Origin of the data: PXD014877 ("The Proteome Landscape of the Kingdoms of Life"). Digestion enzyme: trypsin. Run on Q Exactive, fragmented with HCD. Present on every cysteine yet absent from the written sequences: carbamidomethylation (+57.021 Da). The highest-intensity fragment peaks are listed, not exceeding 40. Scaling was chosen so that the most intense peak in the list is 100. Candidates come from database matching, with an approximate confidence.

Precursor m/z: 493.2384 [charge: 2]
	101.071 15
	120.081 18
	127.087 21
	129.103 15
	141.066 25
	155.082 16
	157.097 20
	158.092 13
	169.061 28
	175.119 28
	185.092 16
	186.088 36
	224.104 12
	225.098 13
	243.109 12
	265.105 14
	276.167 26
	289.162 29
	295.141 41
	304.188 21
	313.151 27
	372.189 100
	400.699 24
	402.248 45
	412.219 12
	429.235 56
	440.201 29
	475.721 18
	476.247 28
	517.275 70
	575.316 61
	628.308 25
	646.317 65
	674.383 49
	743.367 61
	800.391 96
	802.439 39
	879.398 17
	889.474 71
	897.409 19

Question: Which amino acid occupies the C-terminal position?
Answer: R, that is, arginine.

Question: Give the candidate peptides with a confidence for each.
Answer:
- ANGPEDLNR: almost certain

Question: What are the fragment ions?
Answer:
m/z 175.12: y1
m/z 289.16: y2
m/z 402.25: y3
m/z 517.28: y4
m/z 646.32: y5
m/z 743.37: y6
m/z 372.19: y6++
m/z 800.39: y7
m/z 400.70: y7++
m/z 186.09: b2
m/z 243.11: b3
m/z 628.31: y5-H2O
m/z 897.41: y8-NH3
m/z 169.06: b2-NH3
m/z 225.10: b3-H2O
m/z 158.09: a2
m/z 127.09: internal GP-CO
m/z 155.08: internal GP